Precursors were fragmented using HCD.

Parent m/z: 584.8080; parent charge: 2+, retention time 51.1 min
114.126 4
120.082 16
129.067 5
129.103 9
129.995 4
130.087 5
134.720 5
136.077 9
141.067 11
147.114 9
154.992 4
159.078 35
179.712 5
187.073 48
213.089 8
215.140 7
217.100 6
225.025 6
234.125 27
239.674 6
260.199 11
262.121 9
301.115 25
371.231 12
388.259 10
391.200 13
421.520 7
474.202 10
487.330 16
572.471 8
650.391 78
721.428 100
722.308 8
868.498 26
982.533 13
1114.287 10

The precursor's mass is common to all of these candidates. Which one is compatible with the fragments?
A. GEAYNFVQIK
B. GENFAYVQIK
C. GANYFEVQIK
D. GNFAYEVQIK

Answer: B (GENFAYVQIK). Number of matched b and y ions: 6 for A, 10 for B, 5 for C and 4 for D.

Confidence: high
Annotated peaks:
- y6, 721.428
- y5, 650.391
- b2, 187.073
- a2, 159.078
- internal-NF-CO, 234.125
- y7, 868.498
- b3, 301.115
- y4, 487.330
- imm(F), 120.082
- y8, 982.533
- internal-YVQ, 391.200
- y3-NH3, 371.231
- y2, 260.199
- y3, 388.259
- y1, 147.114
- imm(Y), 136.077
- y1-H2O, 129.103
- internal-NF, 262.121
- y1-NH3, 130.087